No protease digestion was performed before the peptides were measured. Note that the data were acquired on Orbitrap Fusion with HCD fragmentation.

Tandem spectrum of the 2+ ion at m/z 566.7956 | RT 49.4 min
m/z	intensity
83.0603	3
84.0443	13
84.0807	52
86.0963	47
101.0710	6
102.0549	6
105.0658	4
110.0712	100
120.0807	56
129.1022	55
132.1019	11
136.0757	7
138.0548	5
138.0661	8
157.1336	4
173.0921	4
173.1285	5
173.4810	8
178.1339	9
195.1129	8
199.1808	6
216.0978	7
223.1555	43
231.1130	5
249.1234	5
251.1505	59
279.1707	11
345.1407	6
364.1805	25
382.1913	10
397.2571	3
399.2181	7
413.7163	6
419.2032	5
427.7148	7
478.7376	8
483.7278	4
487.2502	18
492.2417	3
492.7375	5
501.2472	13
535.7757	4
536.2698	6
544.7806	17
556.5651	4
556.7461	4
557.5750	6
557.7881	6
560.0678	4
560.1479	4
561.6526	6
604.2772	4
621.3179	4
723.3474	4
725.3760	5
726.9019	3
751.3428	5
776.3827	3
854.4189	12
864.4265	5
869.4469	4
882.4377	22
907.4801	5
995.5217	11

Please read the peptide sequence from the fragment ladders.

With m/z 566.7956 and charge 2+, the precursor has a neutral mass of 1131.577 Da.

From the C-terminus, the y series, with water plus one proton (19.018) as its origin:
y1 132.1019: +113.0841 = L/I
y2 279.1707: +147.0688 = F
y4 536.2698: +257.0991 = a gap that may be A + W, or E + Q (this step gives no order)
y? 882.4377: +346.1679 = a stretch of undetermined residues
y? 995.5217: +113.0840 = L/I
From the final y ion to the full peptide (MH+): 137.06 = H

b ladder, read from the N-terminal end, beginning with a proton (1.007):
b2 251.1505: +250.1432 = a gap that may be H + L/I (this step gives no order)
b3 382.1913: +131.0408 = M
b? 725.3760: +343.1847 = a stretch of undetermined residues
b? 854.4189: +129.0429 = E
Delta mass, final b ion to full peptide (MH+ minus water): 260.15 = a gap that may be F + L/I (this step gives no order)

Given the precursor mass, the b ion at 382.1913 and the y ion at 536.2698 break bonds that are 215.13 apart: a gap that may be K + S (this step gives no order)
Given the precursor mass, the b ion at 725.3760 and the y ion at 536.2698 break bonds that are 128.05 apart: Q

Putting the steps together: HLM[215.13 Da]QEFL. This is not a full sequence. Each L may be isoleucine.

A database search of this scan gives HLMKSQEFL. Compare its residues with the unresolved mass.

Gap 215.13 -> KS (215.127)
Whole peptide: calculated 1131.575 Da, measured 1131.577.

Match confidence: confident
Assigned peaks: 110.07 -> imm. H, 251.15 -> b2, 120.08 -> imm. F, 84.08 -> imm. K-NH3, 86.10 -> imm. L/I, 223.16 -> a2, 364.18 -> b3-H2O, 882.44 -> y7, 84.04 -> imm. E-H2O, 501.25 -> b8^2, 854.42 -> b7, 995.52 -> y8, 279.17 -> y2, 132.10 -> y1, 382.19 -> b3, 427.71 -> b7^2, 216.10 -> internal SQ, 101.07 -> imm. Q, 536.27 -> y4, 345.14 -> internal SQE, 557.79 -> precursor-H2O^2, 102.05 -> imm. E, 419.20 -> b7-NH3^2, 864.43 -> y7-H2O, 492.74 -> b8-NH3^2, 725.38 -> b6, 492.24 -> b8-H2O^2